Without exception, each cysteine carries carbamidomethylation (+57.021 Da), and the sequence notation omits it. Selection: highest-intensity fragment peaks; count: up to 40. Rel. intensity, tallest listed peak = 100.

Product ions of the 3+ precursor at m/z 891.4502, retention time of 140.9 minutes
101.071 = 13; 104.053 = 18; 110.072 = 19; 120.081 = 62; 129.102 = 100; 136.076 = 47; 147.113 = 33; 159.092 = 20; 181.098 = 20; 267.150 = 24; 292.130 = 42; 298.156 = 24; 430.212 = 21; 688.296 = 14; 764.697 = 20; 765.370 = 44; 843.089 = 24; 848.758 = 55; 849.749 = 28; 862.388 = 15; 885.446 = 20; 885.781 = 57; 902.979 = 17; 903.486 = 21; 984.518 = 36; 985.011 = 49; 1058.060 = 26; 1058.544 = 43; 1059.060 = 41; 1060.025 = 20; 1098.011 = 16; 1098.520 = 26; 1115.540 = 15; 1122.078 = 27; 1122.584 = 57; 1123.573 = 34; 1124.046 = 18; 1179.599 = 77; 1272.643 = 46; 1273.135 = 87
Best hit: KWDQFYSEVLGRPTTLSETMRK
How sure: 90%
Lower-ranked matches: nothing close
Calculated mass: 2671.3428 Da
Precursor mass error: -5.3 ppm
Explained intensity: 67%
Bonds covered: 7 of 21
Protein: UDP-glucuronosyltransferase 2B10 (UGT2B10, P36537)
Order not shown by the fragments: S7-R21
Ion assignments:
147.113  y1
902.979  y16++
984.518  y17++
1058.060  y18++
1122.078  y19++
1179.599  y20++
1272.643  y21++
848.758  y21+++
430.212  b3
129.102  y1-H2O
298.156  b2-NH3
688.296  b5-NH3
885.446  precursor-H2O+++
885.781  precursor-NH3+++
101.071  Imm-Q
104.053  Imm-M
120.081  Imm-F
136.076  Imm-Y
159.092  Imm-W
903.486  y16++ isotope
985.011  y17++ isotope
1122.584  y19++ isotope
1273.135  y21++ isotope

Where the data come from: Species of origin: Homo sapiens. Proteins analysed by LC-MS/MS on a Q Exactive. Conditions of this sample: method: Q Exactive, LC-MS/MS. Proteins were proteolysed with trypsin. MS/MS fragmentation: HCD.